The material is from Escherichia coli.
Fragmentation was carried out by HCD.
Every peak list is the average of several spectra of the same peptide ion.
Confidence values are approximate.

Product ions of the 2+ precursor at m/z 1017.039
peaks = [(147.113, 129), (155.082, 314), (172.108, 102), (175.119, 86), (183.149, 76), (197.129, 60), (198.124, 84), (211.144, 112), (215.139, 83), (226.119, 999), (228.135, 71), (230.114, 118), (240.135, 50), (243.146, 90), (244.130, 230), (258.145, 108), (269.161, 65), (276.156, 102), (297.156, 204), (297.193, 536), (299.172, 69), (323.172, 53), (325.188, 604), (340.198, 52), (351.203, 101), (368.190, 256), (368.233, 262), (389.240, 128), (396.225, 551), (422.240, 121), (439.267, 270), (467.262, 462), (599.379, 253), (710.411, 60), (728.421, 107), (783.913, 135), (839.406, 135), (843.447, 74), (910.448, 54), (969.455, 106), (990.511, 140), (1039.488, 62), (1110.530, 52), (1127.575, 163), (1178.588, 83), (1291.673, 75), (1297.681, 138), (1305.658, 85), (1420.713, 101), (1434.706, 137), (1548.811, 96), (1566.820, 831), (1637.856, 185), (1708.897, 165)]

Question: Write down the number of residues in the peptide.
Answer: The peptide has 20 residues.

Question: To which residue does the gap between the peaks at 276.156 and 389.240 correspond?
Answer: A residue mass of 113.084, that of leucine or isoleucine (L/I), matches the observed gap of 113.084.

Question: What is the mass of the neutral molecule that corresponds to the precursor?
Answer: First m/z − 1.00728, then × 2: 2032.063 Da.

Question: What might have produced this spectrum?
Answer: PGAVAAPTAGLHFDEPLLEK [confident]

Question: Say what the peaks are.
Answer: {"147.113": "y1", "155.082": "b2", "183.149": "internal-PL-CO", "198.124": "a3", "211.144": "internal-PL", "226.119": "b3", "228.135": "internal-GAV", "230.114": "internal-TAG", "240.135": "internal-AAP", "258.145": "y2-H2O", "276.156": "y2", "297.193": "a4", "299.172": "internal-GAVA", "325.188": "b4", "368.233": "a5", "389.240": "y3", "396.225": "b5", "439.267": "a6", "467.262": "b6", "599.379": "y5", "710.411": "y6-H2O", "728.421": "y6", "783.913": "y14++", "843.447": "y7", "990.511": "y8", "1127.575": "y9", "1297.681": "y11", "1305.658": "b14", "1434.706": "b15", "1548.811": "y14-H2O", "1566.820": "y14", "1637.856": "y15", "1708.897": "y16"}

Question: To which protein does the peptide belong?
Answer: S-adenosylmethionine:tRNA ribosyltransferase-isomerase (queA, P0A7F9), residues 173 to 192.